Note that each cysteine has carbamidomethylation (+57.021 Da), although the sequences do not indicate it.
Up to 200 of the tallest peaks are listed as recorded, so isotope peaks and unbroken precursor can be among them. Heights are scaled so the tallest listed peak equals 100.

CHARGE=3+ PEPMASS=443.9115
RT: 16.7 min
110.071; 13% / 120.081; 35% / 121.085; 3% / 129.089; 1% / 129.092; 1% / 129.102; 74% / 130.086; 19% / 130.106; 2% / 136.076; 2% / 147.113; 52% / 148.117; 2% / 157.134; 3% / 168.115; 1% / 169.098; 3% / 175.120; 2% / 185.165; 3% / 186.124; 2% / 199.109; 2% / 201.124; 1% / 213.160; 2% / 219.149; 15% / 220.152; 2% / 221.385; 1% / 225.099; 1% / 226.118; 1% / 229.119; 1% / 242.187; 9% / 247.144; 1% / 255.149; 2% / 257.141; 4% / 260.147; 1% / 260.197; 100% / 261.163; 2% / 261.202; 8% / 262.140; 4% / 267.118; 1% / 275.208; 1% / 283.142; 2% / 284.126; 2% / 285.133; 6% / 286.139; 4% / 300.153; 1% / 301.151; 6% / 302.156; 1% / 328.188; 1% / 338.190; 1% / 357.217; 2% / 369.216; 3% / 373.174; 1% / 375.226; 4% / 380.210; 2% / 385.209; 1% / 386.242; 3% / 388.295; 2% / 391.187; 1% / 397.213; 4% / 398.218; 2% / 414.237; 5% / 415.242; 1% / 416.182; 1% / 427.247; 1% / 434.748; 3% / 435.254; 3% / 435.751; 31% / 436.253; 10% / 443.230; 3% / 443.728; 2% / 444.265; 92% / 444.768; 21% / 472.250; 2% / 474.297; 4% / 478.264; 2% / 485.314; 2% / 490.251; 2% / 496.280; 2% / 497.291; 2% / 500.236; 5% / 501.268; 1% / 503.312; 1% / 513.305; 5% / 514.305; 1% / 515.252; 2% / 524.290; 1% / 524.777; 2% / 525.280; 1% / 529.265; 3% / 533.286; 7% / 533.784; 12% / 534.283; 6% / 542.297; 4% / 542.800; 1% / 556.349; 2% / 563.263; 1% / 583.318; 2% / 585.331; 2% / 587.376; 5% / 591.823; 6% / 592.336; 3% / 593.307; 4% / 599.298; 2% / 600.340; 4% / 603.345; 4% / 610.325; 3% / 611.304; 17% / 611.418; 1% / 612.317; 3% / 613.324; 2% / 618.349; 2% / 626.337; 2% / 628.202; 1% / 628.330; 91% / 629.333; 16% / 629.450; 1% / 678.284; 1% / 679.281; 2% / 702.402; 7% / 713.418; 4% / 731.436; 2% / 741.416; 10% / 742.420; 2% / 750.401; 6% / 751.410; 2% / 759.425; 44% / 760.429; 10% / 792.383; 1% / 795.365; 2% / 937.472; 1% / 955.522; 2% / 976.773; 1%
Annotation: 147.113 = y(1), 275.208 = y(2), 388.295 = y(3), 503.312 = y(4), 618.349 = y(5), 731.436 = y(6), 434.748 = y(7)^2, 955.522 = y(8), 478.264 = y(8)^2, 542.297 = y(9)^2, 591.823 = y(10)^2, 247.144 = b(2), 599.298 = b(5), 300.153 = b(5)^2, 129.102 = y(1)-H2O, 130.086 = y(1)-NH3, 485.314 = y(4)-H2O, 600.340 = y(5)-H2O, 713.418 = y(6)-H2O, 357.217 = y(6)-H2O^2, 533.286 = y(9)-H2O^2, 533.784 = y(9)-NH3^2, 583.318 = y(10)-NH3^2, 219.149 = a(2), 110.071 = immonium H, 120.081 = immonium F, 121.085 = immonium F+i, 130.106 = y(1)-H2O+i, 148.117 = y(1)+i, 220.152 = a(2)+i, 435.254 = y(7)^2+i, 534.283 = y(9)-NH3^2+i, 542.800 = y(9)^2+i
Best hit: FVQSHLDDLKK
Probability: 0.99
Molecular formula: C60H96N16O18
Precursor mass error: +2.9 ppm
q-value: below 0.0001
From protein: RRP12-like protein (Rrp12, Q6P5B0)
Species: Mus musculus
Stretches of unproven order: none
Looks chimeric with: KGDIVDIK, charge 2, m/z 444.26; its peaks: 186.124 = b(2), 260.197 = y(2), 301.151 = b(3), 375.226 = y(3), 414.237 = b(4), 513.305 = b(5), 587.376 = y(5), 628.330 = b(6), 702.402 = y(6), 741.416 = b(7), 759.425 = y(7)

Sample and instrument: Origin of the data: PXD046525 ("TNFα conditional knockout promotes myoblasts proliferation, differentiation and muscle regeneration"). Origin (species): Mus musculus. The sample: material: primary myoblasts; genotype: floxed control (Tnf flox); time: 2 days differentiation; extract: nuclear protein fraction. Digestion of the proteins employed trypsin. Fragment spectra were generated by HCD and measured on Orbitrap Exploris 480.